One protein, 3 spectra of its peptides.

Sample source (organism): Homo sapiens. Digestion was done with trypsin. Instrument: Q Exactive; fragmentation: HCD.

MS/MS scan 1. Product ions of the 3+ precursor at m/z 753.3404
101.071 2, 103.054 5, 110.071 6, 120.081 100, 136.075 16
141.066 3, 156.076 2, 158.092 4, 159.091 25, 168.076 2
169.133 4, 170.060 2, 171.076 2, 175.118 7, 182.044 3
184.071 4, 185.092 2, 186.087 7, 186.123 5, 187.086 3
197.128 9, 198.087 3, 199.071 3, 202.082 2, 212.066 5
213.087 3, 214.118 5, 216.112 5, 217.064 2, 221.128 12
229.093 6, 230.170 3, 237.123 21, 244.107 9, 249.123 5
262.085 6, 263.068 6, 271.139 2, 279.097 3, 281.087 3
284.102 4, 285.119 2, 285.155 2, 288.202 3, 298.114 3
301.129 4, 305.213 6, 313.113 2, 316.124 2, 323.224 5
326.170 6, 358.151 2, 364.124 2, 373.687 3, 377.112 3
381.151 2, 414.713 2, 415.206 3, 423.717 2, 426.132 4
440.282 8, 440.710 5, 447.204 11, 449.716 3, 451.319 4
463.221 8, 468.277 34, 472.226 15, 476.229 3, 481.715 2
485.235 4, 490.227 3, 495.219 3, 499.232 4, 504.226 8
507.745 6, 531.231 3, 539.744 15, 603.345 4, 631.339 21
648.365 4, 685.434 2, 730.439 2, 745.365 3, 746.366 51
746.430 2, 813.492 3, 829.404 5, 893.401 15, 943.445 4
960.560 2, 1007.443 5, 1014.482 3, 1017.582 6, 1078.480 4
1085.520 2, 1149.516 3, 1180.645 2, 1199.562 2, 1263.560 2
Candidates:
1) (+304.21)-YYDM(+15.99)NAANVGWNNSTFA, very strong
Annotation: F immonium (120.081), Y immonium (136.075), internal-NA-28 (158.092), W immonium (159.091), internal-NS-18 (184.071), internal-NA (186.087), internal-NV-28 (186.123), internal-NS (202.082), internal-NV (214.118), internal-GW-28 (216.112), internal-TF-28 (221.128), internal-NN (229.093), y2 (237.123), internal-GW (244.107), internal-TF (249.123), internal-M(+15.99)N (262.085), internal-DM(+15.99) (263.068), internal-NVG (271.139), internal-YD (279.097), internal-ANV (285.155), internal-NNS-18 (298.114), internal-WN (301.129), intact tag (305.213), internal-NNS (316.124), internal-GWN (358.151), internal-DM(+15.99)N (377.112), internal-YDM(+15.99) (426.132), a1 (440.282), b1 (468.277), a2 (603.345), b2 (631.339), b3 (746.366), b4-64 (829.404), b4 (893.401), b5-64 (943.445), b5 (1007.443), b6-64 (1014.482), b6 (1078.480), b7-64 (1085.520), b7 (1149.516), b8-64 (1199.562), b8 (1263.560)

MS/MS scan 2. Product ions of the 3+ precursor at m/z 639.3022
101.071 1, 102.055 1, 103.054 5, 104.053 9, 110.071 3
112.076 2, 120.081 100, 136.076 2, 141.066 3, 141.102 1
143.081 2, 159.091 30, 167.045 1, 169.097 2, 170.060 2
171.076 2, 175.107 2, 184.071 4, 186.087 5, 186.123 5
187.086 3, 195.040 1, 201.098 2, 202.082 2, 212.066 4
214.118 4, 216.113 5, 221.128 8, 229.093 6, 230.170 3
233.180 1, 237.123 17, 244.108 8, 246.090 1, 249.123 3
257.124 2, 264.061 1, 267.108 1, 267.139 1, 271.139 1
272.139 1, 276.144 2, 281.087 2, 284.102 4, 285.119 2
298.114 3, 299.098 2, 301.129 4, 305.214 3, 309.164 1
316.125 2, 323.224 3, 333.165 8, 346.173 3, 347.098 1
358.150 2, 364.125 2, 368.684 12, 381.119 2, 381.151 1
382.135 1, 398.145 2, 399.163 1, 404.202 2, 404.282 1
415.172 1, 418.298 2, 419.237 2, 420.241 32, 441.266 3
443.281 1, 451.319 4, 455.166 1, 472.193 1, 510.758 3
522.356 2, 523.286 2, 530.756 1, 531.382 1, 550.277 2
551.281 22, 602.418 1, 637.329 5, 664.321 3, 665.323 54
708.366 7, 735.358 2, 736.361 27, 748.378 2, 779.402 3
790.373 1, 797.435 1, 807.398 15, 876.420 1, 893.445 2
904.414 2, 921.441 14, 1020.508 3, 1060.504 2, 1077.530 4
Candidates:
1) (+304.21)-DMNAANVGWNNSTFA, very strong
Annotation: M immonium (104.053), F immonium (120.081), internal-AA (143.081), W immonium (159.091), internal-NS-18 (184.071), internal-NA (186.087), internal-NV-28 (186.123), internal-NN-28 (201.098), internal-NS (202.082), internal-NV (214.118), internal-GW-28 (216.113), internal-TF-28 (221.128), internal-NN (229.093), y2 (237.123), internal-GW (244.108), internal-MN (246.090), internal-TF (249.123), internal-NAA (257.124), internal-NVG (271.139), internal-NNS-18 (298.114), internal-WN (301.129), intact tag (305.214), internal-NNS (316.125), internal-GWN (358.150), internal-WNN (415.172), b1 (420.241), internal-GWNN (472.193), a2 (523.286), b2 (551.281), a3 (637.329), b3 (665.323), a4 (708.366), b4 (736.361), a5 (779.402), b5-17 (790.373), b5 (807.398), a6 (893.445), b6-17 (904.414), b6 (921.441), b7 (1020.508), b8-17 (1060.504), b8 (1077.530)

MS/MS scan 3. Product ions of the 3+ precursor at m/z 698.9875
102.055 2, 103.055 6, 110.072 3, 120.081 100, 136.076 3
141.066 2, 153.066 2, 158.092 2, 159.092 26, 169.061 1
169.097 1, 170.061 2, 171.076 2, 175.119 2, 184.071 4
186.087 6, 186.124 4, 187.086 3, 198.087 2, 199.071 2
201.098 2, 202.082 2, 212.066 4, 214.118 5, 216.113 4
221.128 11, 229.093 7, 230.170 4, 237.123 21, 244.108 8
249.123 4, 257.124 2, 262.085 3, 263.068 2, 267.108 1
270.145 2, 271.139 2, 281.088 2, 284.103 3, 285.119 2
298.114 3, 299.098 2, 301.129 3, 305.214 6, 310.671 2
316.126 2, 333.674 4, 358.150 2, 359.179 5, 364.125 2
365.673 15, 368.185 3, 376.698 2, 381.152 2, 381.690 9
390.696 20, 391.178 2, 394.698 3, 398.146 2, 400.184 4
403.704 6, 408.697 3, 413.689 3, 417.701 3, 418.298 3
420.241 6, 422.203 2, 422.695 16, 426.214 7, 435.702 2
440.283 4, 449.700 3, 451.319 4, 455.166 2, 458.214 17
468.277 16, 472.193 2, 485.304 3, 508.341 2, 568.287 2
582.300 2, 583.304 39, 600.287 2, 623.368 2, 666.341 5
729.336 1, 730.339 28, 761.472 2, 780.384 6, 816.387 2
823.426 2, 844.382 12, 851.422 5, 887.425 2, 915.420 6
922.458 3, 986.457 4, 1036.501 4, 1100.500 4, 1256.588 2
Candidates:
1) (+304.21)-YDM(+15.99)NAANVGWNNSTFA, very strong
Annotation: F immonium (120.081), Y immonium (136.076), internal-NA-28 (158.092), W immonium (159.092), internal-NS-18 (184.071), internal-NA (186.087), internal-NV-28 (186.124), internal-NN-28 (201.098), internal-NS (202.082), internal-NV (214.118), internal-GW-28 (216.113), internal-TF-28 (221.128), internal-NN (229.093), y2 (237.123), internal-GW (244.108), internal-TF (249.123), internal-NAA (257.124), internal-M(+15.99)N (262.085), internal-DM(+15.99) (263.068), internal-NVG (271.139), internal-NNS-18 (298.114), internal-WN (301.129), intact tag (305.214), internal-NNS (316.126), internal-GWN (358.150), a1 (440.283), b1 (468.277), internal-GWNN (472.193), b2 (583.304), b3-64 (666.341), b3 (730.339), b4-64 (780.384), a4 (816.387), b4 (844.382), b5-64 (851.422), a5 (887.425), b5 (915.420), b6-64 (922.458), b6 (986.457), b7-64 (1036.501), b7 (1100.500), b9 (1256.588)

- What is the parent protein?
  Macrophage migration inhibitory factor (MIF, P14174).

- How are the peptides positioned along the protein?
  YYDMNAANVGWNNSTFA (99-115), YDMNAANVGWNNSTFA (100-115), DMNAANVGWNNSTFA (101-115).

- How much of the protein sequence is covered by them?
  Residues covered: 17; residues in the protein: 115; coverage: 15%.